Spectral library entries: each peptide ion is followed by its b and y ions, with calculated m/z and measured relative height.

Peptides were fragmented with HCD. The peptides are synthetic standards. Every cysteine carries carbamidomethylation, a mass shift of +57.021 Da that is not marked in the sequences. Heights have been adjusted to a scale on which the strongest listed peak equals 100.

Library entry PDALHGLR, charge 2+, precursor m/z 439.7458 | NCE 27
175.119 24 y1
213.087 46 b2
241.645 21 y4^2+
284.124 72 b3
288.203 3 y2
298.187 4 y5^2+
333.706 42 y6^2+
345.224 47 y3
391.219 37 y7^2+
397.208 15 b4
482.283 100 y4
534.267 10 b5
591.289 3 b6
595.367 38 y5
666.405 69 y6
704.373 3 b7
781.432 91 y7

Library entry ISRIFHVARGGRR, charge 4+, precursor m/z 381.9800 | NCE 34
130.085 1 y3^3+
175.119 100 y1
179.116 1 b3^2+
201.123 2 b2
201.126 2 y5^3+
257.828 1 y7^3+
303.514 9 y8^3+
336.704 11 y6^2+
352.537 2 y9^3+
357.224 36 b3
377.722 51 b6^2+
386.238 41 y7^2+
390.232 2 y10^3+
445.263 8 y4
450.934 7 b12^3+
454.768 16 y8^2+
462.774 2 b8^2+
470.309 8 b4
471.276 61 y12^3+
528.302 9 y9^2+
584.844 6 y10^2+
617.377 13 b5
754.436 3 b6

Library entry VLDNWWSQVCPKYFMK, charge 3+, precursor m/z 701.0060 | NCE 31
147.113 42 y1
213.160 55 b2
278.153 13 y2
328.187 9 b3
425.222 18 y3
487.235 7 y7^2+
588.285 18 y4
628.309 7 b5
644.315 66 y10^2+
737.354 100 y11^2+
813.433 57 y6
830.394 34 y12^2+
887.416 31 y13^2+
944.929 84 y14^2+
973.463 53 y7
1001.471 23 y15^2+
1072.532 32 y8
1200.590 14 y9
1287.622 55 y10
1473.702 15 y11

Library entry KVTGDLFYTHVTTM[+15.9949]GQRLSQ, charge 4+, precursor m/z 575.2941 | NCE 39
147.076 100 y1
228.171 20 b2
234.108 38 y2
329.218 6 b3
421.224 6 b11^3+
501.267 70 b5
503.294 29 y4
581.798 21 b10^2+
614.351 57 b6
631.332 26 b11^2+
631.352 26 y5
637.320 7 y11^2+
638.312 5 y16^3+
681.856 4 b12^2+
687.843 4 y12^2+
688.374 73 y6
761.419 23 b7
835.409 6 y7
924.483 8 b8
936.457 4 y8
1025.530 17 b9
1037.504 13 y9
1136.573 8 y10

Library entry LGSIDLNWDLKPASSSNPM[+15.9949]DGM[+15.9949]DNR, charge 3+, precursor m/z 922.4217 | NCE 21
171.113 5 b2
175.119 5 y1
258.145 14 b3
289.162 22 y2
371.229 10 b4
404.189 6 y3
484.184 100 y8^2+
486.256 21 b5
541.206 14 y9^2+
584.721 6 y10^2+
599.340 16 b6
608.246 22 y5
628.238 7 y11^2+
671.754 6 y12^2+
712.383 6 b13^2+
713.383 10 b7
723.273 17 y6
755.798 77 y14^2+
819.846 27 y15^2+
842.931 5 b16^2+
876.388 26 y16^2+
899.462 8 b8
899.952 39 b17^2+
933.901 41 y17^2+
967.361 62 y8
1014.489 15 b9
1021.996 5 b19^2+
1026.941 39 y18^2+
1079.510 10 b20^2+
1081.404 12 y9
1083.963 48 y19^2+
1127.573 11 b10
1140.505 22 y20^2+
1168.436 8 y10
1181.538 4 b22^2+
1198.018 48 y21^2+
1239.052 8 b23^2+
1254.560 8 y22^2+
1255.668 25 b11
1298.076 4 y23^2+
1326.587 8 y24^2+
1510.590 6 y14
1684.854 3 b16
1798.897 8 b17

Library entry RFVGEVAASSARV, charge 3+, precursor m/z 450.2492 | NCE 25
118.086 1 y1
216.632 1 y4^2+
260.148 7 y5^2+
274.187 1 y2
295.158 4 b5^2+
295.666 5 y6^2+
304.177 1 b2
331.185 4 y7^2+
344.692 14 b6^2+
345.224 10 y3
380.211 21 b7^2+
380.719 9 y8^2+
403.245 5 b3
415.730 4 b8^2+
432.257 33 y4
459.246 2 b9^2+
460.267 6 b4
519.289 90 y5
589.309 91 b5
590.326 100 y6
616.331 1 b12^2+
661.363 37 y7
688.378 80 b6
759.415 38 b7
760.431 15 y8
830.452 7 b8

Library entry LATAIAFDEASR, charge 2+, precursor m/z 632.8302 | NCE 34
175.119 8 y1
185.128 40 b2
262.151 3 y2
286.176 34 b3
333.188 10 y3
357.213 23 b4
362.667 1 y6^2+
398.185 1 y7^2+
454.727 2 y8^2+
462.231 29 y4
470.297 3 b5
541.334 1 b6
577.258 18 y5
724.326 45 y6
795.363 100 y7
803.430 1 b8
908.447 40 y8
979.484 19 y9
1080.532 18 y10
1151.569 6 y11

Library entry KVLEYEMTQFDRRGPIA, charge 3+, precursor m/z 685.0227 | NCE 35
228.171 7 b2
300.192 2 y3
335.211 16 y6^2+
341.255 2 b3
357.213 1 y4
470.297 1 b4
513.314 4 y5
530.288 2 y9^2+
580.812 2 y10^2+
633.361 1 b5
646.332 14 y11^2+
669.415 25 y6
710.854 7 y12^2+
762.403 1 b6
770.877 1 b12^2+
792.385 33 y13^2+
856.907 37 y14^2+
893.444 1 b7
913.449 100 y15^2+
962.983 41 y16^2+